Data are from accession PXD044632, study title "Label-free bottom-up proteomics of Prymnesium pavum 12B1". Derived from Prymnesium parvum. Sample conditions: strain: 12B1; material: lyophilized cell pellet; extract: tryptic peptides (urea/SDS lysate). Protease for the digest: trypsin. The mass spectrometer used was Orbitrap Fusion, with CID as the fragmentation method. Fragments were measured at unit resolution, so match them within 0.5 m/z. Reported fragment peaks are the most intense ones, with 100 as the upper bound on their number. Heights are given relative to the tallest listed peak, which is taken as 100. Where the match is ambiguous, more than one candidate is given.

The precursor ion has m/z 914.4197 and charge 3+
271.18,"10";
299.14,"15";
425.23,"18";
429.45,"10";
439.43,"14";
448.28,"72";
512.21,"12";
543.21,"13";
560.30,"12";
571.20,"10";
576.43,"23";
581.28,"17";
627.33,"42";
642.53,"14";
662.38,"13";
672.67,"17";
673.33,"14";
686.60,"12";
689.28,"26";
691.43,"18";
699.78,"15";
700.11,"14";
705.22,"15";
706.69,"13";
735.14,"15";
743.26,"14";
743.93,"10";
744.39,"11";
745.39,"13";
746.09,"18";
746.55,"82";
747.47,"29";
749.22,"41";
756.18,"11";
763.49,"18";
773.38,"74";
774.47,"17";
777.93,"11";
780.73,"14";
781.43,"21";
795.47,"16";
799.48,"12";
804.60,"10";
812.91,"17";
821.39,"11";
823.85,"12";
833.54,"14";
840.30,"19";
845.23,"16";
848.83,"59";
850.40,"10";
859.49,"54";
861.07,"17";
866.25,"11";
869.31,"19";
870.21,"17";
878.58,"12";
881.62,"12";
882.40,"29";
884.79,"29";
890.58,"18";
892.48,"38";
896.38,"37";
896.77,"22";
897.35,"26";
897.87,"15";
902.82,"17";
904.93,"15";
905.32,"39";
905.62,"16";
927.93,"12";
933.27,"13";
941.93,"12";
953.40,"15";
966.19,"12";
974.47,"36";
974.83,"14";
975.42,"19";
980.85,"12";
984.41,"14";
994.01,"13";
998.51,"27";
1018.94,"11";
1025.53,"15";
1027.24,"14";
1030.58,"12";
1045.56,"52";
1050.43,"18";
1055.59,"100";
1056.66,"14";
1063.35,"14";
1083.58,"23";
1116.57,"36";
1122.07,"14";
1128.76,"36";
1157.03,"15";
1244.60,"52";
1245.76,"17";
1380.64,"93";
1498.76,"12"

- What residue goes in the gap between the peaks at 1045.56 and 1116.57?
  The gap equals 71.01 and corresponds to alanine (A), which has a residue mass of 71.04.

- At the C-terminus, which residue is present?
  Residue: lysine (K).

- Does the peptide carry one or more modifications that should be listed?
  Yes. On the peptide: carbamidomethylation on C6, carbamidomethylation on C10 and oxidation on M21.

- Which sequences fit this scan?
  IHWTGC(cam)PNSC(cam)GQVQAADIGLM(ox)GGPAK
Est. probability: 99%

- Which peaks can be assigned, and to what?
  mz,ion
576.43,y6
672.67,y14++
689.28,y7
699.78,b12++
746.55,y8
747.47,y8 M+1
749.22,b13++
845.23,y17++
848.83,b15++
859.49,y9
941.93,b17++
974.47,y10
994.01,y20++
998.51,b18++
1027.24,b19++
1045.56,y11
1083.58,b20++
1116.57,y12
1157.03,b21++
1244.60,y13
1245.76,y13 M+1
1380.64,b12-H2O